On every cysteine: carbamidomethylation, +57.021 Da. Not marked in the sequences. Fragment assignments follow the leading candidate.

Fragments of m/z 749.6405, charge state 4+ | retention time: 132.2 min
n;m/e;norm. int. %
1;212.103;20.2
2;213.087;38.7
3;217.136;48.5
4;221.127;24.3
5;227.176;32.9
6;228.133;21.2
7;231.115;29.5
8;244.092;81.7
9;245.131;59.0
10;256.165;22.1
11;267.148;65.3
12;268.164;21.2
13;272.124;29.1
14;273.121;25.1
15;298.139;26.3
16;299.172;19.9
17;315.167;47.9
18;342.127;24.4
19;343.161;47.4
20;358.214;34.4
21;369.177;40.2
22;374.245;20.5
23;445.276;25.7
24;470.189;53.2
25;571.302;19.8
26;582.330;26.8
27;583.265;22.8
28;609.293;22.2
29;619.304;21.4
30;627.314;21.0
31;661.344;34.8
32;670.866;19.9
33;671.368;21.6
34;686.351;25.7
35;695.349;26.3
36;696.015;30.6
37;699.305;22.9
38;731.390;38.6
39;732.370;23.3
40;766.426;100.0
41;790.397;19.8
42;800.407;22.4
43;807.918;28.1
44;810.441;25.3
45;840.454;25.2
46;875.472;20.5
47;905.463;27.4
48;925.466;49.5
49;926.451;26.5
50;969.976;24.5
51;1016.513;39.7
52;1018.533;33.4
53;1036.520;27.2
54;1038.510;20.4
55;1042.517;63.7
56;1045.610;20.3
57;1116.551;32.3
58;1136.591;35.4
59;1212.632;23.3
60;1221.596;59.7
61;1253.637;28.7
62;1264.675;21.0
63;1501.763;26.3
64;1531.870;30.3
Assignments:
  244.092 b3+
  299.172 internal ANI
  315.167 a4+
  342.127 internal PDE
  343.161 b4+
  358.214 internal MIL
  374.245 y3+
  445.276 y4+
  470.189 internal PDEQ
  582.330 y5+
  686.351 b7+
  695.349 y18+++
  807.918 y14++
  810.441 y7+
  925.466 y8+
  1042.517 y18++
  1253.637 b12+
  1501.763 y13+
Plausible peptides: {"GADVVMILLPDEQIADVYKN[+0.9840]EVHANIK": 0.90}
PTMs: deamidation on N20; Elemental formula: C133H215N33O43S; Theoretical neutral mass: 2994.5372 Da; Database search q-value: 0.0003; Organism: Cupriavidus metallidurans; Measured neutral mass: 2994.533 Da; Stretches of unproven order: G1-D3, V5-I7, P10-E12, A15-K19, E21-V22, N25-K27

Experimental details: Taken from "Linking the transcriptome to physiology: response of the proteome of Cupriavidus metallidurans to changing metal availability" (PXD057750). The sample under study is from Cupriavidus metallidurans CH34. Cupriavidus metallidurans CH34 and its plasmid-free derivative AE104 were challenged with a toxic metal mix or starved of metals with EDTA and compared with untreated controls. Label-free bottom-up proteomics measured the proteome changes after 3 hours (1.5 cell duplications), in soluble and membrane fractions. Recorded for this sample: medium: Tris-buffered mineral salt medium with sodium gluconate. Digestion of the proteins employed trypsin. Peptides were fragmented with HCD and the spectra were recorded on Orbitrap Exploris 480.